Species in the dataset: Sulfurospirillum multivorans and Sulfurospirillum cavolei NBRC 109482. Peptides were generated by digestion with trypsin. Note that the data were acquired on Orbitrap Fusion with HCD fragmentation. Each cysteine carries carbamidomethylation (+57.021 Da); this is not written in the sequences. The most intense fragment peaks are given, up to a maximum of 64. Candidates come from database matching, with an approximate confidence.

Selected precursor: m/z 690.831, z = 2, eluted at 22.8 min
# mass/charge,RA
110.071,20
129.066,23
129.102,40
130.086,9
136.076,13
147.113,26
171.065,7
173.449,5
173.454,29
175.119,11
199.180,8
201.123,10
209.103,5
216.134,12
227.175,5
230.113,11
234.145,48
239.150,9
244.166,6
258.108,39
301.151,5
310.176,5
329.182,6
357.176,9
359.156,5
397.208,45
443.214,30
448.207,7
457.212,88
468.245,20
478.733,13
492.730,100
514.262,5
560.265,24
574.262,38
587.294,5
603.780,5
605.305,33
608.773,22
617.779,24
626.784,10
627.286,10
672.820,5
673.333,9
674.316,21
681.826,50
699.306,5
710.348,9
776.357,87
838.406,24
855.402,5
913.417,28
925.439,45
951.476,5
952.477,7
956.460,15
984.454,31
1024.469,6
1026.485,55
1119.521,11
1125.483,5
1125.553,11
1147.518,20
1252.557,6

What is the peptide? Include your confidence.
VREEFDHAYSK [high]

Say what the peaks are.
imm. H	110.071
y1-H2O	129.102
y1-NH3	130.086
imm. Y	136.076
y1	147.113
internal HA	209.103
y2-H2O	216.134
y2	234.145
b2-NH3	239.150
y3	397.208
b7-H2O^2+	448.207
b7^2+	457.212
y4	468.245
b8^2+	492.730
b4	514.262
b9^2+	574.262
y5-H2O	587.294
y5	605.305
b10-H2O^2+	608.773
b10^2+	617.779
parent-H2O^2+	681.826
b6	776.357
b7	913.417
a8	956.460
b8	984.454
a9	1119.521
y9	1125.483
b9	1147.518

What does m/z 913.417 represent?
The peak at m/z 913.417 is b7: the first 7 residues (VREEFDH), charge 1+.